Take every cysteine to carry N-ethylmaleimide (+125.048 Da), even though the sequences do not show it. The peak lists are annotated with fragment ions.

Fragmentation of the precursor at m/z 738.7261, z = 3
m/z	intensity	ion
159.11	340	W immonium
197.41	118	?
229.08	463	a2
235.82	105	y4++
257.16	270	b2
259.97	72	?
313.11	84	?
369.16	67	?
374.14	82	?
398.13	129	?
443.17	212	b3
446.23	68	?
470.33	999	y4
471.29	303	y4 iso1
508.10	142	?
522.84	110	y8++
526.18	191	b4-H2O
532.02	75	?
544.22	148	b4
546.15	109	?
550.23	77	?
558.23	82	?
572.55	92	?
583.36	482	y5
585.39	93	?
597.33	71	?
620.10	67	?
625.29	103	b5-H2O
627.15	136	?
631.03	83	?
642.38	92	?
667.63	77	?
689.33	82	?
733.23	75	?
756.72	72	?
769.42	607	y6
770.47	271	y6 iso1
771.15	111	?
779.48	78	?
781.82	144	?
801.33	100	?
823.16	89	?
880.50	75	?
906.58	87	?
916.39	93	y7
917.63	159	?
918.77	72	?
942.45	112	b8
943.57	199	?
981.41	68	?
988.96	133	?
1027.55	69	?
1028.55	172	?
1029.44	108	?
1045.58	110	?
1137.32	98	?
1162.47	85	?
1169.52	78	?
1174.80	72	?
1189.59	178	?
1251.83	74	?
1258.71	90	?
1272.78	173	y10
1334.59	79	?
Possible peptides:
1) [Acetyl]-TLWTVLDAIDQM[Oxidation]WLPVVR, probability 0.85
Molecular formula: C103H160N24O28S
Theoretical neutral mass: 2213.1555 Da
Backbone bonds with an ion: 9 of 17
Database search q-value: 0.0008
Residues the ladder does not order: T1-L2, V5-A8, I9-D10, P15-R18

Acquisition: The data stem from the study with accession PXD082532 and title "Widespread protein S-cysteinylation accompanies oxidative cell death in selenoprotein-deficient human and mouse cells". The study covers Homo sapiens and Mus musculus. Conditions of this sample: extract: in-gel tryptic digest. The protein sample was treated with trypsin for digestion. Acquired on Orbitrap Fusion Lumos with HCD. Fragment masses are of low resolution, good to about 0.5 m/z.